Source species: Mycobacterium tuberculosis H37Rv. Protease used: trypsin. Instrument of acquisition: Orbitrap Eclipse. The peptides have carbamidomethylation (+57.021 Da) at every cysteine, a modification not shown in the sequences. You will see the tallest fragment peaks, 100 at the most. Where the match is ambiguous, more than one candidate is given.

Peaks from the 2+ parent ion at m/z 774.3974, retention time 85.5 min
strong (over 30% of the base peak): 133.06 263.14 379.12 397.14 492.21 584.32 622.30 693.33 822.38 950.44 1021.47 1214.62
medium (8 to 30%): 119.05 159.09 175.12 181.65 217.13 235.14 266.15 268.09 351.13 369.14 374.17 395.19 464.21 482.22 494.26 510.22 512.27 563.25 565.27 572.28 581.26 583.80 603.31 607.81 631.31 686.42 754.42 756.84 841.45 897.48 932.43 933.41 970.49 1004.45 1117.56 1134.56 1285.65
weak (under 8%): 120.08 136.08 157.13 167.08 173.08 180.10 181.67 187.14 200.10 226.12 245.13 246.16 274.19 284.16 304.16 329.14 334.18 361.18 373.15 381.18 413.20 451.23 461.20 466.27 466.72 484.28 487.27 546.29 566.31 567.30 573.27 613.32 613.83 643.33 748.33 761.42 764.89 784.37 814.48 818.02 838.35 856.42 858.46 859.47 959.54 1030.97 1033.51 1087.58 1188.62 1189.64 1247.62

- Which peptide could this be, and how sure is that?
  - VYAPFESGLPGPTGR (confidence 99%)

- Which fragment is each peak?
  120.08	immonium F
136.08	immonium Y
175.12	y1
235.14	a2
245.13	b2-H2O
263.14	b2
334.18	b3
374.17	int. PFE
487.27	y5
566.31	y6-H2O
584.32	y6
607.81	y12 2+
631.31	int. PFESGL
643.33	y13 2+
754.42	y8
841.45	y9
970.49	y10
1117.56	y11
1214.62	y12
1285.65	y13

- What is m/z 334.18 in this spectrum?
  The m/z 334.18 peak is b3, meaning the first 3 residues (VYA), charge 1+.

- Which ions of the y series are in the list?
  y1, y5, y6, y8, y9, y10, y11, y12 and y13.